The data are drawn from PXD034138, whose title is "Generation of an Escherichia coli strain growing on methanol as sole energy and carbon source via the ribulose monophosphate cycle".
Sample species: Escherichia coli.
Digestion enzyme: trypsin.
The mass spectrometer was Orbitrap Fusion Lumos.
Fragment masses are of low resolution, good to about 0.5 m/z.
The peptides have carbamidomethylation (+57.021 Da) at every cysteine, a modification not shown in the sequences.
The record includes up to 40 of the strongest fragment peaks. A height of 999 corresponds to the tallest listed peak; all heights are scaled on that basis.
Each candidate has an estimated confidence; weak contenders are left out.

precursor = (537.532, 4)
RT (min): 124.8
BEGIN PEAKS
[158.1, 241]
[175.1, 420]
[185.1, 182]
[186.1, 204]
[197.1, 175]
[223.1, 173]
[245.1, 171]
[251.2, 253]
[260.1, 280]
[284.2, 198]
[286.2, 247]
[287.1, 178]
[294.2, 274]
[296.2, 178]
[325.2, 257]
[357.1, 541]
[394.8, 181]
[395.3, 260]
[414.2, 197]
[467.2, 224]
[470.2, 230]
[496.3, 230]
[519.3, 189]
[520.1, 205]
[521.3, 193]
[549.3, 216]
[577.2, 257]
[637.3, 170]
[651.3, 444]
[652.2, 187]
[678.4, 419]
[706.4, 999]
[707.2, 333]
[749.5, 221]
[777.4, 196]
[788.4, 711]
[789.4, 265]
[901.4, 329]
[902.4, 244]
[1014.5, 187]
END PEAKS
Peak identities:
175.1,y1+
467.2,y3+
651.3,y5+
788.4,y6+
394.8,y6++
901.4,y7+
1014.5,y8+
637.3,y11++
414.2,b4+
577.2,b5+
706.4,b6+
777.4,b7+
158.1,y1-NH3+
286.2,y2-H2O+
549.3,a5+
678.4,a6+
652.2,y5+ isotope
707.2,b6+ isotope
789.4,y6+ isotope
902.4,y7+ isotope
Top candidate: SRGIYEAPGMALLHIAYER - 99%
Mods: none | Molecular formula: C96H151N27O27S | Share of listed intensity explained: 58% | Backbone bonds with an ion: 11 of 18 | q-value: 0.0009 | Protein's organism: Escherichia coli | Stretches of unproven order: S1-I4, G9-A11, I15-A16, Y17-E18